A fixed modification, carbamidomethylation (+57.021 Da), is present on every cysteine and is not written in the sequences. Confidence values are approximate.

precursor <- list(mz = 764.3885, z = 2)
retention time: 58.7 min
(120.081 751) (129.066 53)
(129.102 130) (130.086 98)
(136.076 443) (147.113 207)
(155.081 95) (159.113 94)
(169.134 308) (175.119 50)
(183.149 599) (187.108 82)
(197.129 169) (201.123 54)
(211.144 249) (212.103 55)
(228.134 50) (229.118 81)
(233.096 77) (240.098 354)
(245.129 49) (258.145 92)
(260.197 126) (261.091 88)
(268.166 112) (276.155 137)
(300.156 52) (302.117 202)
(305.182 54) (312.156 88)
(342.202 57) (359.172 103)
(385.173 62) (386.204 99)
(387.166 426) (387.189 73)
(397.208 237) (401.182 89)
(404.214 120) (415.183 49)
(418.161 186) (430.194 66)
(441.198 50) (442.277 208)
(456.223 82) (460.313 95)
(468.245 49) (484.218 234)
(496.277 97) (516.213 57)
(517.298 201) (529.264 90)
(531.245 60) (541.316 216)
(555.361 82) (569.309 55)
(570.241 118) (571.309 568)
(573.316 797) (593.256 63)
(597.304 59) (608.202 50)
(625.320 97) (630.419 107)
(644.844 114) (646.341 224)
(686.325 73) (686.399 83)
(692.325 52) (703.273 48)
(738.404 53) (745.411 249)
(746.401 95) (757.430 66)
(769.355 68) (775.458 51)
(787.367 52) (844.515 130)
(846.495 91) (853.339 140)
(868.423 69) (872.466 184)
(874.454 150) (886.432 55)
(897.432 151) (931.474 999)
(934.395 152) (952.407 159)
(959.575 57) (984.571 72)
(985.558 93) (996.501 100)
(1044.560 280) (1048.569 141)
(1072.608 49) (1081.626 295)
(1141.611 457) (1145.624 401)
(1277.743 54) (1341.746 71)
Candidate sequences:
#1 (-17.03)-QQFPLGEVELQEK (prob. 0.99)
Formula: C69H106N16O23 | Calculated mass: 1526.7617 Da | Precursor mass error: +0.5 ppm | Share of listed intensity explained: 45% | Backbone bonds with an ion: 11 of 12 | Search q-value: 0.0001 | Neutral mass: 1526.762 Da
Assignments: Imm-F = 120.081, y1-H2O = 129.102, y1-NH3 = 130.086, y1 = 147.113, a2 = 212.103, b2 = 240.098, y2-H2O = 258.145, internal-PLG = 268.166, y2 = 276.155, internal-LGE = 300.156, internal-VEL = 342.202, a3 = 359.172, y3-H2O = 386.204, b3 = 387.166, y3-NH3 = 387.189, internal-PLGE = 397.208, y3 = 404.214, internal-GEVE = 415.183, a4 = 456.223, b4 = 484.218, internal-PLGEV = 496.277, y4 = 517.298, a5 = 569.309, y10^2 = 571.309, b5 = 597.304, internal-PLGEVE = 625.320, y11^2 = 644.844, y5 = 646.341, y6 = 745.411, y7 = 874.454, y8 = 931.474, y9 = 1044.560, y10 = 1141.611

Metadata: This sample is of Synechocystis sp. PCC 6803 substr. GT-I origin. The sample: strain: PCC 6803 substrain GT-I; material: cells; medium: BG-11; setting: turbidostat photobioreactor, artificial day-night light regime, 7% CO2. Protease: trypsin. Precursors were fragmented using HCD; instrument: Q Exactive HF.